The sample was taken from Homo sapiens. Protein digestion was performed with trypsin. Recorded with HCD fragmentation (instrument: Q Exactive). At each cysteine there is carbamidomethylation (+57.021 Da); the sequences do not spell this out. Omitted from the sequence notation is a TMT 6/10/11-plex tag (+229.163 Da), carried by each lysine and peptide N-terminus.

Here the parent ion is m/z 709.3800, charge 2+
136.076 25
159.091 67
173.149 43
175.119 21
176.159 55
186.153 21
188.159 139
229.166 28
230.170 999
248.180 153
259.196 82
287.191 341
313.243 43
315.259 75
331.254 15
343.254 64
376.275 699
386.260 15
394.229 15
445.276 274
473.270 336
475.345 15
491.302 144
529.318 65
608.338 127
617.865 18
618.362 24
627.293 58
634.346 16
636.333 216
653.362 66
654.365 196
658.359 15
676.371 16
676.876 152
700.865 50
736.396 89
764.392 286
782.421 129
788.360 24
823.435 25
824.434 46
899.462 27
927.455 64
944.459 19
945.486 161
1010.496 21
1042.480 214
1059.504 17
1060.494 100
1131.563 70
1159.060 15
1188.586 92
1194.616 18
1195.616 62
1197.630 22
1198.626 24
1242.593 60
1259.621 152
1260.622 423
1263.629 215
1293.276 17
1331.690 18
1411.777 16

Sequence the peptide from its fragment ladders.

Given a precursor m/z of 709.3800 and a charge of 2+, the neutral mass equals 1416.745 Da.

Take water plus a proton (19.018) as the start and read the y series from the C-terminus:
y1 376.275: +357.257 = K(+229.16)
y2 491.302: +115.027 = D
y3 654.365: +163.063 = Y
y4 782.421: +128.056 = Q
y5 945.486: +163.065 = Y
y6 1131.563: +186.077 = W
From: last y ion; to: whole peptide (MH+); difference: 286.19 = G with the terminal +229.16

Take a proton (1.007) as the start and read the b series from the N-terminus:
b1 287.191: +286.184 = G with the terminal +229.16
b2 473.270: +186.079 = W
b3 636.333: +163.063 = Y
b4 764.392: +128.059 = Q
b5 927.455: +163.063 = Y
b6 1042.480: +115.025 = D
Remaining mass between the last b ion and MH+ - H2O: 357.26 = K(+229.16)

We match the spectrum to GWYQYDK, calculated mass 1416.744 Da.

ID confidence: almost certain
Ions assigned: 136.076 -> Imm-Y; 159.091 -> Imm-W; 230.170 -> intact tag; 259.196 -> a1; 287.191 -> b1; 376.275 -> y1; 445.276 -> a2; 473.270 -> b2; 491.302 -> y2; 608.338 -> a3; 636.333 -> b3; 654.365 -> y3; 700.865 -> precursor-NH3(2+); 736.396 -> a4; 764.392 -> b4; 782.421 -> y4; 899.462 -> a5; 927.455 -> b5; 945.486 -> y5; 1042.480 -> b6; 1131.563 -> y6